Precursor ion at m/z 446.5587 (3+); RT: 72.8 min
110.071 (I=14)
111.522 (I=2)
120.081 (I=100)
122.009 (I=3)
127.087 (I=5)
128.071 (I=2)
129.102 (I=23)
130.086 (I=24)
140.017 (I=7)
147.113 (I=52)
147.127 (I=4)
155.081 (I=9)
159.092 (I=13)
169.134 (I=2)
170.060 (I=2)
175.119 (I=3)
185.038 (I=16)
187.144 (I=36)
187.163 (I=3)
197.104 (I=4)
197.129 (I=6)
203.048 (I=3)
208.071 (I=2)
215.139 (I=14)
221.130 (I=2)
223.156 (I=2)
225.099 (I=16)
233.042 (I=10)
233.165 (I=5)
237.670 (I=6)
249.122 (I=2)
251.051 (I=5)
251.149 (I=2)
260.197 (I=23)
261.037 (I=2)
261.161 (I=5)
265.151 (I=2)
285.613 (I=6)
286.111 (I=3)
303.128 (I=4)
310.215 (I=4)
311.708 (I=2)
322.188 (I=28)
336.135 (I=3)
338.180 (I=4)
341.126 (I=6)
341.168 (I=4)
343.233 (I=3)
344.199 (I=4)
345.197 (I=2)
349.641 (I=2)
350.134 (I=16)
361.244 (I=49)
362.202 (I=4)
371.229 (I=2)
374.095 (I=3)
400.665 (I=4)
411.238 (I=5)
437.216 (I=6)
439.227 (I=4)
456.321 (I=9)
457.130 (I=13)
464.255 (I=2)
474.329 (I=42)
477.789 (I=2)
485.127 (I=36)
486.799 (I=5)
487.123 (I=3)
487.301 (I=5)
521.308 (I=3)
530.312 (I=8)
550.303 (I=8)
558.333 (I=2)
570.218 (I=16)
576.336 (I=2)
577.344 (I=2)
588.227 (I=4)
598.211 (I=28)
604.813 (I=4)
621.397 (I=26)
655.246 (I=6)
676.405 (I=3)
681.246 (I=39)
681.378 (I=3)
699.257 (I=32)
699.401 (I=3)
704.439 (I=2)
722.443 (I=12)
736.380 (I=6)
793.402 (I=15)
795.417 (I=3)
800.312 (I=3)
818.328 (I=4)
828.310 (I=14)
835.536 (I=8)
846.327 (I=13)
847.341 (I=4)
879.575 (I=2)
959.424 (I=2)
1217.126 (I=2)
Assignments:
immonium H: 110.071
immonium F: 120.081
y1-H2O: 129.102
y1-NH3: 130.086
y1: 147.113
int. IT-CO: 187.144
int. SH-CO: 197.104
int. IT-H2O: 197.129
int. IT: 215.139
int. TF-CO: 221.130
int. HI-CO: 223.156
int. SH: 225.099
int. FL-CO: 233.165
y4(2+): 237.670
int. TF: 249.122
a2: 251.051
int. HI: 251.149
y2: 260.197
b2-H2O: 261.037
int. FL: 261.161
int. SHI: 338.180
y3-H2O: 343.233
b6-H2O(2+): 350.134
y3: 361.244
int. C(mmts)SH: 374.095
int. SHIT: 439.227
y4-H2O: 456.321
y4: 474.329
y8-H2O(2+): 477.789
b4-H2O: 485.127
y8(2+): 486.799
y8(2+) iso1: 487.301
y9-H2O(2+): 521.308
y9(2+): 530.312
b5-H2O: 598.211
y10(2+): 604.813
y5: 621.397
b6-H2O: 699.257
y6-H2O: 704.439
y6: 722.443
y7: 835.536
b7-H2O: 846.327
Candidates, best first:
1) EC(mmts)SHITFLTIK | 0.99
Precursor mass error: +1.7 ppm; Intensity explained: 66%; Protein: Carboxypeptidase (Ctsa, A6JXC2); Location: 456-466; Taxon: Rattus norvegicus; Observed mass: 1336.654 Da; Stretches of unproven order: none

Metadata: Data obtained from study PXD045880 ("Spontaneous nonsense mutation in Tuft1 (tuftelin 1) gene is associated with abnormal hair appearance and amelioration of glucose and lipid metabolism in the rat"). The sample is from Rattus norvegicus. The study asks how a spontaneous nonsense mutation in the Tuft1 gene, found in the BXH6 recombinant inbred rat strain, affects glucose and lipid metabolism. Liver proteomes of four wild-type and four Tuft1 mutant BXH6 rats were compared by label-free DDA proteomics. Enzyme: trypsin. Instrument: Orbitrap Exploris 480 (fragmentation by HCD).